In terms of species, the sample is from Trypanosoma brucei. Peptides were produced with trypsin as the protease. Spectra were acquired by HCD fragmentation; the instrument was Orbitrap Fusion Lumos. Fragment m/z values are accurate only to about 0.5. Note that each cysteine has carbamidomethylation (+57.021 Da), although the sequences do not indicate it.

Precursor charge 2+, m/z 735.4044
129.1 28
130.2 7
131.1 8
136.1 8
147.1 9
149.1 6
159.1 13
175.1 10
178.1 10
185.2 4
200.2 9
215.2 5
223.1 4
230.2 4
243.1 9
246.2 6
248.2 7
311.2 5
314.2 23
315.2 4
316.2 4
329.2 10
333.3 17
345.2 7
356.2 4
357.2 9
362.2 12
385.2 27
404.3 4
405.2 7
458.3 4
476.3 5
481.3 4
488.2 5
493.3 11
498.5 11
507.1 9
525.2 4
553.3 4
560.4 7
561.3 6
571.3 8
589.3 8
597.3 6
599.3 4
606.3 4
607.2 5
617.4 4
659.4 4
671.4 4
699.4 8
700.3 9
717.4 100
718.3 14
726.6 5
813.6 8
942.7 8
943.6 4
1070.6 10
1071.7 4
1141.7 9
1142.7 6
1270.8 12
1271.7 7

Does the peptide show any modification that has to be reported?
The answer is no.

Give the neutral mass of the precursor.
1468.794 Da, calculated as (m/z − 1.00728) × 2.

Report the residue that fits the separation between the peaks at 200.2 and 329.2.
Peak-to-peak difference 129.0; matches glutamate (E), residue mass 129.0.

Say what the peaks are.
175.1 is y1+ +R, 498.5 is y4+ +PLL, 597.3 is y5+ +V, 813.6 is y7+ +SE, 942.7 is y8+ +E, 1070.6 is y9+ +Q, 1141.7 is y10+ +A, 571.3 is y10++, 1270.8 is y11+ +E, 200.2 is b2+ +AK, 329.2 is b3+ +E, 481.3 is y4-NH3+, 311.2 is b3-H2O+, 943.6 is y8+ isotope, 1071.7 is y9+ isotope, 1142.7 is y10+ isotope, 1271.7 is y11+ isotope

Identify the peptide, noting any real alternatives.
{"AKEAQESEVPLLR": "firm"}

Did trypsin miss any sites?
Missed cleavages: 1; C-terminal to K2.

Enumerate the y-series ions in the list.
y1, y4, y5, y7, y8, y9, y10 and y11.